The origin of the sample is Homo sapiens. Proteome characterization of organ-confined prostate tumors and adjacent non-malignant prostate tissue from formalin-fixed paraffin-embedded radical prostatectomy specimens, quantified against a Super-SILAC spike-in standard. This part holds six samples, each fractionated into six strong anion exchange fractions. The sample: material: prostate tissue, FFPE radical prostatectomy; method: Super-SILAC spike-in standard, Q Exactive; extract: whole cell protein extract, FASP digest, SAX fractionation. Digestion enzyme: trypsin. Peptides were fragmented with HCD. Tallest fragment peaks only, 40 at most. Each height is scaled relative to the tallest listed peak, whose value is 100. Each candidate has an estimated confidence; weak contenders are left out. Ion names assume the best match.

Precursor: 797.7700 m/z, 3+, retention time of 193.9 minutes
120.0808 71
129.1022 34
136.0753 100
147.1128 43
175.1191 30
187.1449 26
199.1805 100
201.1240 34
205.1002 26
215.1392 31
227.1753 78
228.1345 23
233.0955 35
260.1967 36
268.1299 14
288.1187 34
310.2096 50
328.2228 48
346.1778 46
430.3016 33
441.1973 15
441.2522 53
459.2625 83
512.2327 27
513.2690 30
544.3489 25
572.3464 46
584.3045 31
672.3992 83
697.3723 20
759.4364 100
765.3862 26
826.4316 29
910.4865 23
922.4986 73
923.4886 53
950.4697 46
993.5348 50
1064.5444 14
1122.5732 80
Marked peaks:
mz,ion
147.1128,y(1)
260.1967,y(2)
187.1449,y(3)(2+)
430.3016,y(4)
544.3489,y(5)
672.3992,y(7)
759.4364,y(8)
922.4986,y(9)
993.5348,y(10)
1122.5732,y(11)
227.1753,b(2)
328.2228,b(3)
459.2625,b(4)
572.3464,b(5)
129.1022,y(1)-H2O
310.2096,b(3)-H2O
441.2522,b(4)-H2O
199.1805,a(2)
201.1240,int. SI
205.1002,int. TM-CO
215.1392,int. IT
228.1345,int. IN
233.0955,int. TM
346.1778,int. ITM
513.2690,int. PTSIN
584.3045,int. PTSINA
136.0753,imm. Y
Sequence: IITMLPTSINAIEAYSGANGILK at M+1
How sure: medium, 70%
Alternatives: IITMLPTSIN(+0.98)AIEAYSGANGILK (very low, 20%)
A deamidated peptide is hard to tell from a heavier isotope of the unmodified one.
Protein's organism: Homo sapiens
Observed mass: 2390.288 Da (M+1 peak)